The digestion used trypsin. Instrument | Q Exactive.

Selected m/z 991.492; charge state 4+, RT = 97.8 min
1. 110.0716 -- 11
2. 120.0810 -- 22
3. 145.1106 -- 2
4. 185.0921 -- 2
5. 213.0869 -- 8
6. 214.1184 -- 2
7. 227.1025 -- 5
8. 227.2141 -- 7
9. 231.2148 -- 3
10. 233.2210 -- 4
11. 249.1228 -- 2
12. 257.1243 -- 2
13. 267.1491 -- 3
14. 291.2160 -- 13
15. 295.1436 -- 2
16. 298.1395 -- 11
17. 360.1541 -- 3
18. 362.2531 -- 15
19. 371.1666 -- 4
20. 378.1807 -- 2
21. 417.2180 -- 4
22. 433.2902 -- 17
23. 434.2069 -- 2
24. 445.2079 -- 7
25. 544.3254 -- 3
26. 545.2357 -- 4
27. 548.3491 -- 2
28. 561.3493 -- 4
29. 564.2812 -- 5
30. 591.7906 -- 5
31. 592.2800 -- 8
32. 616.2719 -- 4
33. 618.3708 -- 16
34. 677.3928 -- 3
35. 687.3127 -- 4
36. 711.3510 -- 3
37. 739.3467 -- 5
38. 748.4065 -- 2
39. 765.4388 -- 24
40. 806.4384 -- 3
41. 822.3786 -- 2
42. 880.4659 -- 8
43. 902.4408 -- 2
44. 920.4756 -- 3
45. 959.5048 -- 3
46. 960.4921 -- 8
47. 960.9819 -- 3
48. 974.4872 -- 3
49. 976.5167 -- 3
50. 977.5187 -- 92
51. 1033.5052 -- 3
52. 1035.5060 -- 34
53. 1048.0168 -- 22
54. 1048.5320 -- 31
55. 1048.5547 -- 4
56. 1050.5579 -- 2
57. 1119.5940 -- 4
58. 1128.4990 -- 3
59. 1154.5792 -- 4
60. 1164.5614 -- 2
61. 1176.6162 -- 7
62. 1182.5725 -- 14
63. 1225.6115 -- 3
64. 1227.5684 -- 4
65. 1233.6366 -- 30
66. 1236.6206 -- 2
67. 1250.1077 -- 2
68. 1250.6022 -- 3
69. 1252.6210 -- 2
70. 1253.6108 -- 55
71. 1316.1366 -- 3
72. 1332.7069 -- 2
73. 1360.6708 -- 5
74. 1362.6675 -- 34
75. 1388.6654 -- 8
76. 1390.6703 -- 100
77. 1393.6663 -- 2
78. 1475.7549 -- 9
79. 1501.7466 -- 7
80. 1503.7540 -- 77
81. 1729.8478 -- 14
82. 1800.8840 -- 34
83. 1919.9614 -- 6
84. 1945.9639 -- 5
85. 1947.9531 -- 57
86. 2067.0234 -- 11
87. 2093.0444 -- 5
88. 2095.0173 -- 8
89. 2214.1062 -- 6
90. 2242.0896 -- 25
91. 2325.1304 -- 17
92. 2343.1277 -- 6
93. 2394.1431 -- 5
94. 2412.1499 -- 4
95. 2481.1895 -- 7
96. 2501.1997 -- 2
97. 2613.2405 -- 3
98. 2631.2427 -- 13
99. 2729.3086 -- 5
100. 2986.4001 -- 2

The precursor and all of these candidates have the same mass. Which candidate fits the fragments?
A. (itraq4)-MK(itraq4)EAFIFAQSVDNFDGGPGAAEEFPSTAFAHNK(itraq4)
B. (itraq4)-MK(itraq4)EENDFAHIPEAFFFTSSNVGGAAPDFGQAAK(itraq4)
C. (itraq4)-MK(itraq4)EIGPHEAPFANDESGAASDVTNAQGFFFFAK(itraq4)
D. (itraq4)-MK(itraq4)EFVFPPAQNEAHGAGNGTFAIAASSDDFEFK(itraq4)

The answer is (itraq4)-MK(itraq4)EENDFAHIPEAFFFTSSNVGGAAPDFGQAAK(itraq4), option B. A count of matched b and y ions gives 3 for A, 33 for B, 5 for C and 5 for D.

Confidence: 0.99
Marked peaks: 110.07 is H immonium; 120.08 is F immonium; 145.11 is intact tag; 185.09 is internal-PD-CO; 213.09 is internal-PD; 214.12 is internal-NV; 227.10 is internal-PE; 249.12 is internal-FT; 257.12 is internal-GQA; 267.15 is internal-FF-CO; 291.22 is y1+; 295.14 is internal-FF; 298.14 is internal-PEA; 360.15 is internal-PDF; 362.25 is y2+; 433.29 is y3+; 445.21 is internal-PEAF; 544.33 is y4-NH3+; 545.24 is internal-PDFGQ; 548.35 is b2+; 561.35 is y4+; 591.79 is b7++; 592.28 is internal-PEAFF; 616.27 is internal-PDFGQA; 618.37 is y5+; 677.39 is b3+; 739.35 is internal-PEAFFF; 748.41 is y6-NH3+; 765.44 is y6+; 806.44 is b4+; 880.47 is y7+; 920.48 is b5+; 959.50 is y8-H2O+; 960.49 is y8-NH3+; 974.49 is b14++; 977.52 is y8+; 1035.51 is b6+; 1048.02 is b15++; 1048.55 is y9+; 1119.59 is y10+; 1154.58 is a7+; 1164.56 is b7-H2O+; 1176.62 is y11+; 1182.57 is b7+; 1225.61 is a8+; 1233.64 is y12+; 1250.11 is b19-H2O++; 1250.60 is b19-NH3++; 1253.61 is b8+; 1316.14 is b20++; 1332.71 is y13+; 1362.67 is a9+; 1390.67 is b9+; 1475.75 is a10+; 1503.75 is b10+; 1729.85 is b12+; 1800.88 is b13+; 1919.96 is a14+; 1947.95 is b14+; 2067.02 is a15+; 2095.02 is b15+; 2214.11 is a16+; 2242.09 is b16+; 2325.13 is b17-H2O+; 2343.13 is b17+; 2412.15 is b18-H2O+; 2613.24 is b20-H2O+; 2631.24 is b20+